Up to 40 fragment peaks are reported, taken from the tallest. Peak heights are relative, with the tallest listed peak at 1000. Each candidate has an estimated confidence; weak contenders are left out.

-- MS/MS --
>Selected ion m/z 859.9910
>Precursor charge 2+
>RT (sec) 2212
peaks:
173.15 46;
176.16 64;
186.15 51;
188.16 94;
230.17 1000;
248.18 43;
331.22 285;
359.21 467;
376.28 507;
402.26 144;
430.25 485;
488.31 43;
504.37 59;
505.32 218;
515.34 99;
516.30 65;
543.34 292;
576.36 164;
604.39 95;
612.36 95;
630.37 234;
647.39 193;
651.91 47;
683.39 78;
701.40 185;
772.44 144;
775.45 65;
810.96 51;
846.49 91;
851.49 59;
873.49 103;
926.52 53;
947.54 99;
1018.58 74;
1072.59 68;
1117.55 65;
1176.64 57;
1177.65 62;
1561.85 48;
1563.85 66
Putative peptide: [TMT6plex]-EALSAATAQAAEK[TMT6plex]
How sure: very strong
PTMs: a TMT 6/10/11-plex tag on the N-terminus and a TMT 6/10/11-plex tag on K13
Formula: C68[13C]8H129N17[15N]2O25
Bond coverage: 12 of 12
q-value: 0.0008
From protein: Intermembrane lipid transfer protein VPS13C (Vps13c, Q8BX70)
Stretches of unproven order: none
Marked peaks: 230.17 intact tag, 331.22 a(1), 359.21 b(1), 376.28 y(1), 402.26 a(2), 430.25 b(2), 505.32 y(2), 515.34 a(3), 543.34 b(3), 576.36 y(3), 612.36 b(4)-H2O, 630.37 b(4), 647.39 y(4), 683.39 b(5)-H2O, 701.40 b(5), 772.44 b(6), 775.45 y(5), 846.49 y(6), 873.49 b(7), 926.52 b(8)-H2O, 947.54 y(7), 1018.58 y(8), 1072.59 b(9), 1176.64 y(10), 1177.65 y(10) isotope

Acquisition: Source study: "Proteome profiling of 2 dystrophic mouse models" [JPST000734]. The sample is from Mus musculus. The digesting enzyme was trypsin. Instrument used: Q Exactive. Fragmentation used: HCD.